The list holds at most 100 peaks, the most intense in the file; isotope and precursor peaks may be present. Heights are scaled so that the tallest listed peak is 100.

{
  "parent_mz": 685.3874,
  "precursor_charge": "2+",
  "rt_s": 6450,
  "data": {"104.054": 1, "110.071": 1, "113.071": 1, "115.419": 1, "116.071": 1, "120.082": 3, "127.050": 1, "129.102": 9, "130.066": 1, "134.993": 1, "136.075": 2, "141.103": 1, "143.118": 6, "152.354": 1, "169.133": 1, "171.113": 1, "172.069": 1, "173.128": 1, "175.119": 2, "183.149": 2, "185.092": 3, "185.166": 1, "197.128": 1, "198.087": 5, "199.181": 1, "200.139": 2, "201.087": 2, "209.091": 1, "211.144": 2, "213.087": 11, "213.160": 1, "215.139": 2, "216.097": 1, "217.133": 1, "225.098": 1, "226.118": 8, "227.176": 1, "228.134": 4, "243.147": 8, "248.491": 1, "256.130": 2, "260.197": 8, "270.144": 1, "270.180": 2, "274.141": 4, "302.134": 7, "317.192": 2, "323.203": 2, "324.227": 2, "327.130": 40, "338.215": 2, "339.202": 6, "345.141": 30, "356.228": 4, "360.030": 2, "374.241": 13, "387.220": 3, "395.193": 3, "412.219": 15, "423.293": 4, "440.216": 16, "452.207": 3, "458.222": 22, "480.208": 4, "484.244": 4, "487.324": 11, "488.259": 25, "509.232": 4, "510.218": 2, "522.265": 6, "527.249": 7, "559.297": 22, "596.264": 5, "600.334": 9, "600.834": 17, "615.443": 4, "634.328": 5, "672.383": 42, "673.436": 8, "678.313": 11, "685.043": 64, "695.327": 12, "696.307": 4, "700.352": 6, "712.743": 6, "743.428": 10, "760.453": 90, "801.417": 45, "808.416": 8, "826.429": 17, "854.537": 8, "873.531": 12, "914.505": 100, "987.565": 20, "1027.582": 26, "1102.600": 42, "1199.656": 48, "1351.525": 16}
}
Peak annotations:
260.197 y2
374.241 y3
487.324 y4
673.436 y6
760.453 y7
873.531 y8
987.565 y9
1102.600 y10
1199.656 y11
600.334 y11++
171.113 b2
356.228 y3-H2O
743.428 y7-NH3
480.208 b5-NH3
143.118 a2
256.130 int SSV-H2O
274.141 int SSV
327.130 int PDN
387.220 int ISSV
440.216 int LPDN
527.249 int PDNIS
Best match: GLPDNISSVLNKL (prob. 0.99)
Modifications: none
Elemental formula: C60H104N16O20
Intensity explained: 36%
Bonds covered: 9 of 12
Protein match: UTP--glucose-1-phosphate uridylyltransferase (Ugp2, Q91ZJ5)
Position in protein: 96-108
Species: Mus musculus
Stretches of unproven order: G1-L2, S8-V9, K12-L13

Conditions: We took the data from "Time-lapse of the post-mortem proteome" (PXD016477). The sample derives from Mus musculus. Recorded for this sample: strain: CBB6F1; material: mandible (dentary); genotype: wild type; treatment: post-mortem at 21 °C; time: 24 h post-mortem. Peptides were produced with trypsin as the protease. Instrument = Q Exactive.